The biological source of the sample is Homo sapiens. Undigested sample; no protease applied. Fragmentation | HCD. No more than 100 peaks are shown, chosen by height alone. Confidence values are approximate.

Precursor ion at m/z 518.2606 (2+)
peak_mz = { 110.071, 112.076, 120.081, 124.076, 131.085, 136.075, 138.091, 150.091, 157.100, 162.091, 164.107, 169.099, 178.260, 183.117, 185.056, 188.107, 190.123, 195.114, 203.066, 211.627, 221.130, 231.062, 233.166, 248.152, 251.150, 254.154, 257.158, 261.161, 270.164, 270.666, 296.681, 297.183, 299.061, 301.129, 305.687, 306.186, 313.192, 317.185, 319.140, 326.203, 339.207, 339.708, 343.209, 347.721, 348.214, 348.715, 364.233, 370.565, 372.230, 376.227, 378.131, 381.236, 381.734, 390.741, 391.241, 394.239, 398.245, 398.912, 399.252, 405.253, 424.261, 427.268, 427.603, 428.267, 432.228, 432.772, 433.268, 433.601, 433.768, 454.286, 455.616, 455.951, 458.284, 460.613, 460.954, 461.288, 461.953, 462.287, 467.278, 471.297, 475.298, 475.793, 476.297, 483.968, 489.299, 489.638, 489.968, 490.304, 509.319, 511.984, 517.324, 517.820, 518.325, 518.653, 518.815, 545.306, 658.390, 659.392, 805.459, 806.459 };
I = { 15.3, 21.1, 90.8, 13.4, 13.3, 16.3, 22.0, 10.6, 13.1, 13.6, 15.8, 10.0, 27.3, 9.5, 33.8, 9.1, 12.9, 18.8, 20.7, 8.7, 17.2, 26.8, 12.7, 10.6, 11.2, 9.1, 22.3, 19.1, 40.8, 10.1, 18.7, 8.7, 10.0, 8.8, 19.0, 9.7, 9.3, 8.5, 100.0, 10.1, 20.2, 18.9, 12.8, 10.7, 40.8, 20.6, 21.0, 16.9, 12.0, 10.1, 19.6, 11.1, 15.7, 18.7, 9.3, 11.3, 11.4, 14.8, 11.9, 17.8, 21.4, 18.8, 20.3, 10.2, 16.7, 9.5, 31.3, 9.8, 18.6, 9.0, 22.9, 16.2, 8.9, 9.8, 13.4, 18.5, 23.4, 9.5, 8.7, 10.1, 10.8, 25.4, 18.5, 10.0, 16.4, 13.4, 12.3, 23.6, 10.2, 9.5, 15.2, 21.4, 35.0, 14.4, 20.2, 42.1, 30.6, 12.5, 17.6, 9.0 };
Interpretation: DDFLLIHY (99%)
Chemical formula: C50H70N10O14
Theoretical neutral mass: 1034.5073 Da
Error: -0.6 ppm
Cleavages seen: 5 of 7
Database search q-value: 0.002
Protein: E3 ubiquitin-protein ligase RNF144A (RNF144A, P50876)
Position in protein: 220-227
Taxon: Homo sapiens
Order taken from the database: H7-Y8
Fragment annotation: 319.140 = y2 | 120.081 = imm F | 545.306 = y4 | 658.390 = y5 | 231.062 = b2 | 364.233 = int(LIH) | 203.066 = a2 | 378.131 = b3 | 805.459 = y6 | 432.228 = y3 | 136.075 = imm Y | 110.071 = imm H | 659.392 = y5 13C | 806.459 = y6 13C | 301.129 = y2-H2O